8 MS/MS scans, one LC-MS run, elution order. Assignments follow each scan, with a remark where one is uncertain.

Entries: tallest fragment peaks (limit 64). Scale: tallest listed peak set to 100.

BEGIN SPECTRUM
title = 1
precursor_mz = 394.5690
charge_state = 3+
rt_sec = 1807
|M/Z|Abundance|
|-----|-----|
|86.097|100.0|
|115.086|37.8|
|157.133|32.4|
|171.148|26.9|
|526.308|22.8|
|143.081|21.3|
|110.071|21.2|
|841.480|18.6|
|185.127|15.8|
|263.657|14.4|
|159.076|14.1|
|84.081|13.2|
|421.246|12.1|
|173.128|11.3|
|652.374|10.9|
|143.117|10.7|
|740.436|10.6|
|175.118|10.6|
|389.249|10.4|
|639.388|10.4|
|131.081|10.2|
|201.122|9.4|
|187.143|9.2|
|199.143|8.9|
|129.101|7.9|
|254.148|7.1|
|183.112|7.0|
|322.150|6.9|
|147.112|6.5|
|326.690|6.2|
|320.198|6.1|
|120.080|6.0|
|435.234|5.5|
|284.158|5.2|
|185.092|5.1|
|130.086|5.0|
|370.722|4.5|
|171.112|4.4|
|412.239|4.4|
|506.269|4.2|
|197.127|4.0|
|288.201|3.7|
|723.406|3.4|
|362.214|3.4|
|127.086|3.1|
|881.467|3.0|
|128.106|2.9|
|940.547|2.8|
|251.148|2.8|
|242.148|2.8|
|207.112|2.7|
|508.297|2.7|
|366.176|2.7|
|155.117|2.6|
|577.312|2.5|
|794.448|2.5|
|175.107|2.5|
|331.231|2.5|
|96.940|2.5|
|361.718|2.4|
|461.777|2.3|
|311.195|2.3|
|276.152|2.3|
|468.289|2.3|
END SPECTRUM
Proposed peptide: AAVVTTIHTLR [0.99]
What each peak is:
  175.118 y1
  288.201 y2
  389.249 y3
  526.308 y4
  263.657 y4 2+
  639.388 y5
  320.198 y5 2+
  740.436 y6
  370.722 y6 2+
  841.480 y7
  421.246 y7 2+
  940.547 y8
  143.081 b2
  242.148 b3
  508.297 y4-H2O
  311.195 y5-H2O 2+
  723.406 y6-NH3
  361.718 y6-H2O 2+
  362.214 y6-NH3 2+
  412.239 y7-H2O 2+
  461.777 y8-H2O 2+
  115.086 a2
  143.117 internal AV-CO
  171.112 internal AV
  171.148 internal VV-CO
  173.128 internal VT-CO
  183.112 internal VT-H2O
  199.143 internal VV
  201.122 internal VT
  251.148 internal IH
  86.097 imm L/I
  110.071 imm H
Looks chimeric with: LALSAAPSHIAK/3 at m/z 393.57, with y1 147.112, b2 185.127, y3 331.231, y4 468.289, y6 652.374, y8 794.448

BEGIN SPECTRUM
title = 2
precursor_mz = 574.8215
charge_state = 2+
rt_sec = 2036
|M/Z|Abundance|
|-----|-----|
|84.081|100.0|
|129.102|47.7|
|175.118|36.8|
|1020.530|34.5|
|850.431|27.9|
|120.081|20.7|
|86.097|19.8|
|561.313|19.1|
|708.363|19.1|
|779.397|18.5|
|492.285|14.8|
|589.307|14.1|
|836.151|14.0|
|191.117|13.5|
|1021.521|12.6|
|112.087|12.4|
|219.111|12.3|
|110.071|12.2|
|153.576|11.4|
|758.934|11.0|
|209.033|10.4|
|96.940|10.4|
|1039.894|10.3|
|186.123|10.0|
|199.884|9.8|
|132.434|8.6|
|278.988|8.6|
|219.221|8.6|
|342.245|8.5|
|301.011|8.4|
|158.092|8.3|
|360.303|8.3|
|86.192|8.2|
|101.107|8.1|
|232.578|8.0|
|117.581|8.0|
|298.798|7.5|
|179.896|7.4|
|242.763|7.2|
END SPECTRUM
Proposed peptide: KGLAAFTGVER [0.99]
What each peak is:
  175.118 y1
  708.363 y6
  779.397 y7
  850.431 y8
  1020.530 y10
  186.123 b2
  158.092 y1-NH3
  101.107 a1
  84.081 imm K-NH3
  86.097 imm L/I
  112.087 imm R-NH3
  120.081 imm F

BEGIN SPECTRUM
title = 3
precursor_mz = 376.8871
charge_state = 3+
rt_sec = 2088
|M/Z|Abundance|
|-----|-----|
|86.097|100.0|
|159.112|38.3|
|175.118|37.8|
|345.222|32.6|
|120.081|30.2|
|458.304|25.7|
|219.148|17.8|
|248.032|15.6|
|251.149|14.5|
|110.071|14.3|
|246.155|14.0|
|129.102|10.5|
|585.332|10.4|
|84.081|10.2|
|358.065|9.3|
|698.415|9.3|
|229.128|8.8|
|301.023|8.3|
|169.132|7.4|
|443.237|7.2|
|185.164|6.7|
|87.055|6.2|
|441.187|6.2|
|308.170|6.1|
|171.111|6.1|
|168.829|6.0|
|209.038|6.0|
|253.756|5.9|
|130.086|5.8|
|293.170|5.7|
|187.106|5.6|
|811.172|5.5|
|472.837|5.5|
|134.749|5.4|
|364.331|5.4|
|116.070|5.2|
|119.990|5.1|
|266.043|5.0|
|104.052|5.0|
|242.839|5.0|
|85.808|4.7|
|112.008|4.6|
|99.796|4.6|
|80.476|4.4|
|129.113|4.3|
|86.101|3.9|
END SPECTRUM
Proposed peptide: LHGYTVLVAR [0.99]
What each peak is:
  175.118 y1
  246.155 y2
  345.222 y3
  458.304 y4
  251.149 b2
  308.170 b3
  229.128 y2-NH3
  171.111 internal VA
  86.097 imm L/I
  110.071 imm H
  129.113 imm R

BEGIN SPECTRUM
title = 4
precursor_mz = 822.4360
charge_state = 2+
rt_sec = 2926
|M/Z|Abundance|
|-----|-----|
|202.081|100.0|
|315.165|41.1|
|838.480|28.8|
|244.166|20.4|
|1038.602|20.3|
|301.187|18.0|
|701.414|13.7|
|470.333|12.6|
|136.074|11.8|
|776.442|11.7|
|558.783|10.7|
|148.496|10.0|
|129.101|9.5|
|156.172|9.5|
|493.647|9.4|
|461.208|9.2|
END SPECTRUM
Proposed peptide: SNLYQSLHTTVVGPK [0.99]
What each peak is:
  244.166 y2
  301.187 y3
  701.414 y7
  838.480 y8
  1038.602 y10
  202.081 b2
  315.165 b3
  129.101 y1-H2O
  461.208 b4-NH3
  136.074 imm Y

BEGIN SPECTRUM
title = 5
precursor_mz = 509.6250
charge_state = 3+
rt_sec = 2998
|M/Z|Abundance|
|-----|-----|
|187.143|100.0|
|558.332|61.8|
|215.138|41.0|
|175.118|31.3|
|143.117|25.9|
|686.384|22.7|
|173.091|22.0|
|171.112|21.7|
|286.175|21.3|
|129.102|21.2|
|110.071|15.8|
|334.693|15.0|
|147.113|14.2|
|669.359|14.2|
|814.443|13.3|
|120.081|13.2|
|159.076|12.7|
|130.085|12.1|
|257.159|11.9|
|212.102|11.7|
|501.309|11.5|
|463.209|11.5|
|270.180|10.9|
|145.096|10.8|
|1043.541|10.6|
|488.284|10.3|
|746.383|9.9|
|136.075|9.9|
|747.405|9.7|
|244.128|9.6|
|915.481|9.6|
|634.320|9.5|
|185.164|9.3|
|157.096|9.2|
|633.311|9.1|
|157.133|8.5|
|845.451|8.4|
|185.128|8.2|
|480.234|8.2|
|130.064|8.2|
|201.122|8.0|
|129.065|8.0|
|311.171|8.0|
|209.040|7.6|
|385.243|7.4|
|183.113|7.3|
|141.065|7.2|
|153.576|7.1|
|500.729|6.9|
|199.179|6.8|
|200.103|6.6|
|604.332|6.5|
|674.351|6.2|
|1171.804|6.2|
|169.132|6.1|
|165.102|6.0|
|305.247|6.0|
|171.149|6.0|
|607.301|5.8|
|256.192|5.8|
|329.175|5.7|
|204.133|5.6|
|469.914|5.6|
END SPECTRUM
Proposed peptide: TIAVVGATGAQGGGLVR [0.99]
What each peak is:
  175.118 y1
  501.309 y5
  558.332 y6
  686.384 y7
  814.443 y9
  915.481 y10
  1043.541 y12
  215.138 b2
  286.175 b3
  385.243 b4
  257.159 y2-NH3
  669.359 y7-NH3
  187.143 a2
  129.065 internal GA
  129.102 internal VG-CO
  141.065 internal TG-H2O
  143.117 internal AV-CO
  145.096 internal AT-CO
  157.096 internal VG
  157.133 internal IA-CO
  159.076 internal TG
  171.112 internal AV
  173.091 internal AT
  185.128 internal IA
  200.103 internal AQ
  270.180 internal AVV

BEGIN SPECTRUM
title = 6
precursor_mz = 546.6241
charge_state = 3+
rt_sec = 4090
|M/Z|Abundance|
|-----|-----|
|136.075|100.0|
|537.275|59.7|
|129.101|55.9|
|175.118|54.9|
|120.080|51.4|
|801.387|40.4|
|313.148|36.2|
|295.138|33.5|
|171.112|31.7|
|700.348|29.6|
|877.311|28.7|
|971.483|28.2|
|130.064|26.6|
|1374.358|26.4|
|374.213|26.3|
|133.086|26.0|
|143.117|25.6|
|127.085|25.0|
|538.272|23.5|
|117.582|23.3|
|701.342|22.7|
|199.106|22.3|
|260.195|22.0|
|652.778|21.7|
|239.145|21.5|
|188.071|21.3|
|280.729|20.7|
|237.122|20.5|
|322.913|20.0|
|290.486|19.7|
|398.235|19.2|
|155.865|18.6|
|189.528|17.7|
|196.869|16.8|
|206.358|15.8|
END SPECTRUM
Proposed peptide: AGLPSQLAVTYYAQR [0.90]
What each peak is:
  175.118 y1
  374.213 y3
  537.275 y4
  700.348 y5
  801.387 y6
  971.483 y8
  295.138 internal PSQ-H2O
  313.148 internal PSQ
  136.075 imm Y

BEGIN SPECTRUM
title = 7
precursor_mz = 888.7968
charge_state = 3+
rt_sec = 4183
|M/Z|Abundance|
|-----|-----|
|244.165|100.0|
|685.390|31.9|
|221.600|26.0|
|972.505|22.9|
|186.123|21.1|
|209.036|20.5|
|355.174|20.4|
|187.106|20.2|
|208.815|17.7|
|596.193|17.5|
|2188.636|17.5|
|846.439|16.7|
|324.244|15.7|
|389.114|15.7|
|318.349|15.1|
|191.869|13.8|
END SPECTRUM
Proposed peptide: SVAEGKLPWAPTEVNIDIKEQDPK [0.60]
What each peak is:
  244.165 y2
  972.505 y8
  187.106 b2
  685.390 b7
  186.123 internal GK
  355.174 internal PWA

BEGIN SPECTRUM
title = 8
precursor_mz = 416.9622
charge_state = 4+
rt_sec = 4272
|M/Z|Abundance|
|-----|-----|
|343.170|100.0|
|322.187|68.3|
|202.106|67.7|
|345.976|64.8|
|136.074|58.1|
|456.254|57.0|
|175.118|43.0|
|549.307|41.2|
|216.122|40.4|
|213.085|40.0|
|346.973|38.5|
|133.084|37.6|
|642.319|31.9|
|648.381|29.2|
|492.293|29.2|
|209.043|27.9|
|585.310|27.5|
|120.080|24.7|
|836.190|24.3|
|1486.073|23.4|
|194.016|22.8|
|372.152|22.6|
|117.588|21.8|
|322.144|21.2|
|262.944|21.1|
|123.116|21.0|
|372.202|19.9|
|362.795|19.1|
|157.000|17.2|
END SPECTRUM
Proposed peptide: RADIEGYPDVGGLFR [0.99]
What each peak is:
  175.118 y1
  322.187 y2
  492.293 y4
  549.307 y5
  648.381 y6
  343.170 b3
  456.254 b4
  642.319 b6
  213.085 internal PD
  120.080 imm F
  136.074 imm Y

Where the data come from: Sampled organism(s): Nitrospira moscoviensis. Recorded for this sample: run type: fraction series; strain: M-1; genome: NZ_CP011801.1; material: cells; medium: NOB mineral salts medium with nitrite; setting: membrane bioreactor, steady state; extract: soluble protein fraction, high pH reversed-phase fractionated; fraction: high pH fraction 5. Peptides were generated by digestion with trypsin. Instrument used: Q Exactive.